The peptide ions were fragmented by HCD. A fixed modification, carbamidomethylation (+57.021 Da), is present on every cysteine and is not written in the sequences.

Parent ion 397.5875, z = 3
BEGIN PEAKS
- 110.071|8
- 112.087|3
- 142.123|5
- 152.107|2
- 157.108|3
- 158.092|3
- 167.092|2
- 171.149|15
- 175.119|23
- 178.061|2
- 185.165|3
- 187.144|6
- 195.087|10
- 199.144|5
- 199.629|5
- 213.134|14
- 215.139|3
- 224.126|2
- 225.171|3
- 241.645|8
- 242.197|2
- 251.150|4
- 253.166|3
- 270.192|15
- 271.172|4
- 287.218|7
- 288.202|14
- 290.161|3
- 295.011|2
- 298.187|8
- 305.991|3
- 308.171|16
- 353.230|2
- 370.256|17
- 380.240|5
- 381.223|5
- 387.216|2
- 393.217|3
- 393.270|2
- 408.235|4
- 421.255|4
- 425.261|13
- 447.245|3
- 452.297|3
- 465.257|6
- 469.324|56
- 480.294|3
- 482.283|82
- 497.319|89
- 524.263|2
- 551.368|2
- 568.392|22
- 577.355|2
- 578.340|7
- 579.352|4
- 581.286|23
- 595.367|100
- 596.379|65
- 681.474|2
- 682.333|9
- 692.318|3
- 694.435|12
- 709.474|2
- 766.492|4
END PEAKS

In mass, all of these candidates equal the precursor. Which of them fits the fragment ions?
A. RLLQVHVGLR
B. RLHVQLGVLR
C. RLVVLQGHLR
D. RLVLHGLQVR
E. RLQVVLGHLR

Select E (RLQVVLGHLR). Matching the b and y ions to the spectrum gives 3 for A, 3 for B, 9 for C, 2 for D and 14 for E.

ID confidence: 99%
What each peak is: {"175.119": "y1 +R", "288.202": "y2 +L", "425.261": "y3 +H", "213.134": "y3 2+", "482.283": "y4 +G", "241.645": "y4 2+", "595.367": "y5 +L", "298.187": "y5 2+", "694.435": "y6 +V", "270.192": "b2 +RL", "199.629": "b3 2+ +Q", "497.319": "b4 +V", "709.474": "b6 +VL", "766.492": "b7 +G", "157.108": "y1-H2O", "158.092": "y1-NH3", "408.235": "y3-NH3", "465.257": "y4-NH3", "578.340": "y5-NH3", "253.166": "b2-NH3", "380.240": "b3-H2O", "381.223": "b3-NH3", "480.294": "b4-NH3", "242.197": "a2", "370.256": "a3", "469.324": "a4", "681.474": "a6", "167.092": "int(GH-CO)", "171.149": "int(VV-CO)", "195.087": "int(GH)", "199.144": "int(VV)", "251.150": "int(HL)", "308.171": "int(LGH)", "421.255": "int(LGHL)", "110.071": "imm(H)", "112.087": "imm(R-NH3)"}